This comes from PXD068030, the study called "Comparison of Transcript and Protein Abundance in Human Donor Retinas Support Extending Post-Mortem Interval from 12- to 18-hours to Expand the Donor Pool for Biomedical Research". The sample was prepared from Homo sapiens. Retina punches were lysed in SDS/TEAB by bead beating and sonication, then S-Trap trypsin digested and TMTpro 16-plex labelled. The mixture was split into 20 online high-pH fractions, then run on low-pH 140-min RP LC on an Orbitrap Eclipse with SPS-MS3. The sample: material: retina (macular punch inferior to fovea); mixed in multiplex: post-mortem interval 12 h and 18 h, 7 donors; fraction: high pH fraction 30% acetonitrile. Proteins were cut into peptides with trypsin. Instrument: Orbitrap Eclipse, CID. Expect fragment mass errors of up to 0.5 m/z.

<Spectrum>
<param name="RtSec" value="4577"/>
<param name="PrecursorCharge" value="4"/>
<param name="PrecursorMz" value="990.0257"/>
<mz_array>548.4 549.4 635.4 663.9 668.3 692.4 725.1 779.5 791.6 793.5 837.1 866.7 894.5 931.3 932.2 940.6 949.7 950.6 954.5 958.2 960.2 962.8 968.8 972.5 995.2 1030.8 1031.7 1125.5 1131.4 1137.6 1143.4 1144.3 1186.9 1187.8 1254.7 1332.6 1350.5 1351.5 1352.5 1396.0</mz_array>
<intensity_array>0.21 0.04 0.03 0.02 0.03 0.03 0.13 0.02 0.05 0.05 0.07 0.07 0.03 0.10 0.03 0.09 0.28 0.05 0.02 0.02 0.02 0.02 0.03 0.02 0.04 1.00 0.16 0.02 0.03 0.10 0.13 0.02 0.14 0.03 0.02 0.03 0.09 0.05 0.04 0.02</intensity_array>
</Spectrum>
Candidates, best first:
* [TMTpro]-K[TMTpro]PSLVSDLPWEGAAPQSPSFSGSEDSGSPK[TMTpro]	99%
Theoretical neutral mass: 3956.0625 Da
Precursor mass error: +2.8 ppm
Explained intensity: 74%
Bond coverage: 14 of 29
Protein: Beta-2-syntrophin (SNTB2, Q13425)
Location: 206-235
Taxon: Homo sapiens
Neutral mass: 3956.074 Da
Residues whose order the peaks leave open: K1-L8, P9-W10, G12-A13, P15-Q16, P18-F20, G22-E24, P29-K30
Fragment annotation: 1030.8 -> b14²⁺, 949.7 -> y16²⁺, 548.4 -> y2, 1186.9 -> b17²⁺, 1143.4 -> b16²⁺, 725.1 -> b8²⁺, 931.3 -> b11²⁺, 940.6 -> y16-H2O²⁺, 837.1 -> y14²⁺, 866.7 -> b10²⁺, 793.5 -> y13²⁺, 549.4 -> y2 13C, 995.2 -> b13²⁺, 692.4 -> y4, 894.5 -> y6, 635.4 -> y3, 779.5 -> y5, 1396.0 -> b21²⁺, 1254.7 -> y10